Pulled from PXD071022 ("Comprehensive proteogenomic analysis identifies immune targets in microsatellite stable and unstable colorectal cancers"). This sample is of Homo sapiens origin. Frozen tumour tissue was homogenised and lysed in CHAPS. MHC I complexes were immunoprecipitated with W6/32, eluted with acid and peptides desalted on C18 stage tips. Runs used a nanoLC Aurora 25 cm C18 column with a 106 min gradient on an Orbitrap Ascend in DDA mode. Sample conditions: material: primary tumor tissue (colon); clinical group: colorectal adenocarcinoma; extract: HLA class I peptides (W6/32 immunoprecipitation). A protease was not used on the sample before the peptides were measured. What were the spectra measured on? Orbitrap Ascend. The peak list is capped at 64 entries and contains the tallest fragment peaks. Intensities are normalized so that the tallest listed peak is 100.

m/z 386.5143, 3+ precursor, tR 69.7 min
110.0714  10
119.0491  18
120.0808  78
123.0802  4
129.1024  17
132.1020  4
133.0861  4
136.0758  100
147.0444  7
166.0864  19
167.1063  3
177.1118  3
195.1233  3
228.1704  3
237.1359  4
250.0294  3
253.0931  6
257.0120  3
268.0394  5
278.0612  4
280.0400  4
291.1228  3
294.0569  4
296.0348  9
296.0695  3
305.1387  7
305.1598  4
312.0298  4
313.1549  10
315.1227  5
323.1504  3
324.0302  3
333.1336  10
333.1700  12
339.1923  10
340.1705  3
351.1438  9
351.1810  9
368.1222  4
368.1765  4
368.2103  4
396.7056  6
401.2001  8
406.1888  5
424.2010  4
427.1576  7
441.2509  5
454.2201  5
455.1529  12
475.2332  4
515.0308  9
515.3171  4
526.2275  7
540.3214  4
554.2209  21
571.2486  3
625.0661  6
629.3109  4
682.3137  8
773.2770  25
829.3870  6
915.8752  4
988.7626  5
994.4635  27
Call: YSDDHVKFF
Probability: 0.99
Mods: none | Calculated monoisotopic mass: 1156.5189 Da | Mass error: +1.9 ppm | Bonds covered: 8 of 8 | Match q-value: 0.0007 | Source protein: Exportin-T (XPOT, O43592) | Position in protein: 47-55 | Organism: Homo sapiens | Neutral mass: 1156.521 Da
What each peak is: H immonium = 110.0714 | F immonium = 120.0808 | Y immonium = 136.0758 | y1+ = 166.0864 | int. VK = 228.1704 | int. HV = 237.1359 | int. DH = 253.0931 | y2+ = 313.1549 | y5++ = 339.1923 | int. DDH = 368.1222 | y6++ = 396.7056 | y3+ = 441.2509 | y7++ = 454.2201 | int. SDDH = 455.1529 | y4+ = 540.3214 | y8+ = 994.4635